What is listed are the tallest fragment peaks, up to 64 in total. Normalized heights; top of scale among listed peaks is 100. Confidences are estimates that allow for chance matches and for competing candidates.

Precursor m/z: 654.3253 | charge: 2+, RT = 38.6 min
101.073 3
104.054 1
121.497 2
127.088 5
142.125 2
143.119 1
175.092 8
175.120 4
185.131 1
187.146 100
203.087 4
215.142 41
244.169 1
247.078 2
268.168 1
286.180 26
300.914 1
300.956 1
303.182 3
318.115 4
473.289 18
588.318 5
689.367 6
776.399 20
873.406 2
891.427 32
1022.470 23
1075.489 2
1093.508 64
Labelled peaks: y1 +R = 175.120, y2 +Q = 303.182, y4 +GL = 473.289, y5 +D = 588.318, y6 +T = 689.367, y7 +S = 776.399, y8 +D = 891.427, y9 +M = 1022.470, y10 +A = 1093.508, b2 +TI = 215.142, b3 +A = 286.180, y10-18 = 1075.489, b3-18 = 268.168, a2 = 187.146, AM-28 internal = 175.092, IA internal = 185.131, AM internal = 203.087, MD internal = 247.078, AMD internal = 318.115, imm Q = 101.073, imm M = 104.054
Candidates: {"TIAMDSTDGLQR": 0.99}
PTMs: none
Molecular formula: C52H90N16O21S
Error: +13.2 ppm
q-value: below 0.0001
Measured neutral mass: 1306.636 Da

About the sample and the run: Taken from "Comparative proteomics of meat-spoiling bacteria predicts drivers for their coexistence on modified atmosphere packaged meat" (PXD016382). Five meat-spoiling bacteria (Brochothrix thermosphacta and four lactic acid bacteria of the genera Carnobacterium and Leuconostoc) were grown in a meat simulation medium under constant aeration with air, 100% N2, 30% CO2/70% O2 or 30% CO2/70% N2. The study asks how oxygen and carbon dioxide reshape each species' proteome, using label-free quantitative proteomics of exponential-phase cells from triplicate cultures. Sample details: material: bacterial cells; medium: meat simulation medium; time: exponential growth phase. The proteins had been digested by trypsin. Mass spectrometer: Q Exactive HF-X. Fragmentation method: HCD.